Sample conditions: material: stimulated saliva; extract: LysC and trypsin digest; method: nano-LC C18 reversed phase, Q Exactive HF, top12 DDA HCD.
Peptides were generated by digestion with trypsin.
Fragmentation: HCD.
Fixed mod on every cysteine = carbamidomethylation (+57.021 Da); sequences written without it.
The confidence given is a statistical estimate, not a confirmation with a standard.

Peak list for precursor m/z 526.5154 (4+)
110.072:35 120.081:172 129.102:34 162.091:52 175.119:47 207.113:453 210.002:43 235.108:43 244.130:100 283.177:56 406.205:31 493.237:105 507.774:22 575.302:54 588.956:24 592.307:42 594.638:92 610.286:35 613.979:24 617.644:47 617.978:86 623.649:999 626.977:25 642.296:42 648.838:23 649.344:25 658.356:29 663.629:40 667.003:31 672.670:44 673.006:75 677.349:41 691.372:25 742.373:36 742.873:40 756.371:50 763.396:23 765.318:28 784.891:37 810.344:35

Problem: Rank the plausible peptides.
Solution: {"SFSGRSQGFSGRSAVVSGSSR": "99%"}

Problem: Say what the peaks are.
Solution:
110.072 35 none
120.081 172 imm(F)
129.102 34 none
162.091 52 none
175.119 47 y1
207.113 453 a2
210.002 43 none
235.108 43 b2
244.130 100 int(VSG)
283.177 56 none
406.205 31 y4
493.237 105 y5
507.774 22 none
575.302 54 y12(2+)
588.956 24 none
592.307 42 y6
594.638 92 y18(3+)
610.286 35 none
613.979 24 none
617.644 47 none
617.978 86 none
623.649 999 y19(3+)
626.977 25 none
642.296 42 none
648.838 23 y13(2+)
649.344 25 y13(2+)+i
658.356 29 none
663.629 40 none
667.003 31 none
672.670 44 y20(3+)
673.006 75 y20(3+)+i
677.349 41 y14(2+)
691.372 25 y7
742.373 36 none
742.873 40 none
756.371 50 b15(2+)
763.396 23 none
765.318 28 none
784.891 37 y16(2+)
810.344 35 none

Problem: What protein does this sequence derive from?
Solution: Keratin, type II cytoskeletal 2 oral (KRT76, Q01546), residues 9 to 29.